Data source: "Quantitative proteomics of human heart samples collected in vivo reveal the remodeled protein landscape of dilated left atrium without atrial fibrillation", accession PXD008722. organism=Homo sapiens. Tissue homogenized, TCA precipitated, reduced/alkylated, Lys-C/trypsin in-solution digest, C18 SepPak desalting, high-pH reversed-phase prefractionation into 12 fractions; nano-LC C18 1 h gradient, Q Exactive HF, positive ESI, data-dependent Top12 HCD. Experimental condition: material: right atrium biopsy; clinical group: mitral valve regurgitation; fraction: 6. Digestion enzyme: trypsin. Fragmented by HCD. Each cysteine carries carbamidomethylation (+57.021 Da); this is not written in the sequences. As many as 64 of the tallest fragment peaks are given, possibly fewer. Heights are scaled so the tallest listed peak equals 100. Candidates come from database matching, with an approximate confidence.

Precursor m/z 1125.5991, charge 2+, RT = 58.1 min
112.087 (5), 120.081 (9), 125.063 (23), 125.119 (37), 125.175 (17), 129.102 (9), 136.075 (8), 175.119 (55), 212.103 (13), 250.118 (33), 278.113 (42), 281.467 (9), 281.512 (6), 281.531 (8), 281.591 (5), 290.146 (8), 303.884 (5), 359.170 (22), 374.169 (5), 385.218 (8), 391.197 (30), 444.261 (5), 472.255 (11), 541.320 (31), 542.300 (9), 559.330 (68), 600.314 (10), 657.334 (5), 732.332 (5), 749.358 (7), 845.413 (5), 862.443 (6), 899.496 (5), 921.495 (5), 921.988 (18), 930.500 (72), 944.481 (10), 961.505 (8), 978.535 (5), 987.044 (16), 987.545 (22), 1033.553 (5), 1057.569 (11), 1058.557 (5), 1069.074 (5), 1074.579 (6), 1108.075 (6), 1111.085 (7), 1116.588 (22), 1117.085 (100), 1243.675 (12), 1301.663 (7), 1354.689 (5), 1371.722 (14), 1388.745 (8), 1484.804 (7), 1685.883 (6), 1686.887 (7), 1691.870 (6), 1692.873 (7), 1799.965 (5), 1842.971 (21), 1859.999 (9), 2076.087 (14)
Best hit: NYLPNFIQSVLSSIDLRDR
Conf.: 99%
Mods: none
Chemical formula: C100H160N28O31
Calculated monoisotopic mass: 2249.1804 Da
Mass error: +1.4 ppm
Bonds covered: 9 of 18
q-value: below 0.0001
Protein match: Phosphoglucomutase-like protein 5 (PGM5, Q15124)
Protein's organism: Homo sapiens
Residues the ladder does not order: N1-Y2, P4-F6, Q8-V10, S12-D15, L16-R17
Fragment ions: 112.087: immonium R-NH3, 120.081: immonium F, 136.075: immonium Y, 175.119: y1, 212.103: int PN, 250.118: a2, 278.113: b2, 290.146: y2, 359.170: int PNF, 374.169: b3-NH3, 385.218: int DLR, 391.197: b3, 472.255: int LPNF, 541.320: y4-H2O, 542.300: y4-NH3, 559.330: y4, 600.314: int PNFIQ, 657.334: y5-NH3, 732.332: b6-NH3, 749.358: b6, 845.413: b7-NH3, 862.443: b7, 921.495: y16-H2O^2, 921.988: y16-NH3^2, 930.500: y16^2, 944.481: y8-NH3, 961.505: y8, 978.535: y17-NH3^2, 987.044: y17^2, 987.545: y17^2+i, 1057.569: y9-NH3, 1074.579: y9, 1116.588: p-H2O^2, 1117.085: p-NH3^2, 1371.722: y12-NH3, 1388.745: y12, 1484.804: y13-NH3, 1691.870: b15, 1692.873: b15+i, 1842.971: y16-NH3, 1859.999: y16, 2076.087: b18